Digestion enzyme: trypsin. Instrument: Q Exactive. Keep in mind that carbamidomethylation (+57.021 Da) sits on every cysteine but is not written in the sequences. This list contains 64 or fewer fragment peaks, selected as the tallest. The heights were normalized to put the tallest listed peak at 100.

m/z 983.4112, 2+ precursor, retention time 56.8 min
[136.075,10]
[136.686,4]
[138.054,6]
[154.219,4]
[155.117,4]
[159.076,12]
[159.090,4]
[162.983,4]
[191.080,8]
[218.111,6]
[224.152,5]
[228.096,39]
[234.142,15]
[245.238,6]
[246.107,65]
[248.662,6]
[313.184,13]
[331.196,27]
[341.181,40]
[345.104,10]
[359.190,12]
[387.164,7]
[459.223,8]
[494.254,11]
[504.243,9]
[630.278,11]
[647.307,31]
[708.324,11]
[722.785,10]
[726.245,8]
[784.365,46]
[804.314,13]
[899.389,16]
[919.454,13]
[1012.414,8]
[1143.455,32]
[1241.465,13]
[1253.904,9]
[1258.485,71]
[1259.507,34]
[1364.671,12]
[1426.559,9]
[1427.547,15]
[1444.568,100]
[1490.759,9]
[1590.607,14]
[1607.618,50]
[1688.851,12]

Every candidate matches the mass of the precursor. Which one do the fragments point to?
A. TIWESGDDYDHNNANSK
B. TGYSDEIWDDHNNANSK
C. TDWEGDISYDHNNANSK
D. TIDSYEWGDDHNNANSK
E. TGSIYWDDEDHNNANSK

E

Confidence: 99%
Labelled peaks: 234.142 is y2 | 647.307 is y6 | 784.365 is y7 | 899.389 is y8 | 1143.455 is y10 | 1258.485 is y11 | 1444.568 is y12 | 722.785 is y12 2+ | 1607.618 is y13 | 804.314 is y13 2+ | 159.076 is b2 | 246.107 is b3 | 359.190 is b4 | 708.324 is b6 | 630.278 is y6-NH3 | 1241.465 is y11-NH3 | 1426.559 is y12-H2O | 1427.547 is y12-NH3 | 1590.607 is y13-NH3 | 228.096 is b3-H2O | 341.181 is b4-H2O | 504.243 is b5-H2O | 218.111 is a3 | 331.196 is a4 | 136.075 is imm. Y | 159.090 is imm. W